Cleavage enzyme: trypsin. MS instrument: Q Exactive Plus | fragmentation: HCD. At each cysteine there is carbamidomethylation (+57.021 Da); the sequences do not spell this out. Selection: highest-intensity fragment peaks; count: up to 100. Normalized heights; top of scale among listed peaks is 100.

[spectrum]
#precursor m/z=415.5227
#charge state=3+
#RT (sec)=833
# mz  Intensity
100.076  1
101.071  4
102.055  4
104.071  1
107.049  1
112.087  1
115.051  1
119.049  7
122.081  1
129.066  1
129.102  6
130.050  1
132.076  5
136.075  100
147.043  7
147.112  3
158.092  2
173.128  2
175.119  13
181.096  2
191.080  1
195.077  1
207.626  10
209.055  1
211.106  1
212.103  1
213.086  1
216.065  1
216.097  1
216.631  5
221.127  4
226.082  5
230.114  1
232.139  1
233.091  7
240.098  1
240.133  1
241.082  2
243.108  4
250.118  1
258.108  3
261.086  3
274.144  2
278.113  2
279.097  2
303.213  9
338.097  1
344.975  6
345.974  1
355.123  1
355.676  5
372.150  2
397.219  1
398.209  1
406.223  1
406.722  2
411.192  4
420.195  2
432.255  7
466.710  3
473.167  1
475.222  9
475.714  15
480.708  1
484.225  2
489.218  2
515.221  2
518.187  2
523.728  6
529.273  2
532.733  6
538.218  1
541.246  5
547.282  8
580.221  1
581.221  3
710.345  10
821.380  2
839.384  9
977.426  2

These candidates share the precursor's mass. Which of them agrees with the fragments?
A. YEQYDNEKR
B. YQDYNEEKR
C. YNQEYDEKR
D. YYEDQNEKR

The answer is C, YNQEYDEKR.

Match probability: 99%
Assigned peaks: {"immonium Q": 101.071, "immonium E": 102.055, "immonium R-NH3": 112.087, "immonium Y": 136.075, "y1-NH3+": 158.092, "y1+": 175.119, "y3-H2O++": 207.626, "y3++": 216.631, "int QE-CO": 230.114, "int QE-H2O": 240.098, "int NQ": 243.108, "a2+": 250.118, "int QE": 258.108, "b2-NH3+": 261.086, "y4++": 274.144, "b2+": 278.113, "int YD": 279.097, "y2+": 303.213, "y5++": 355.676, "int NQE": 372.150, "y6-H2O++": 411.192, "y6++": 420.195, "y3+": 432.255, "y7-H2O++": 475.222, "y7-NH3++": 475.714, "y7++": 484.225, "b4-NH3+": 518.187, "y4-H2O+": 529.273, "y8-NH3++": 532.733, "y8++": 541.246, "y4+": 547.282, "y5+": 710.345, "y6-H2O+": 821.380, "y6+": 839.384}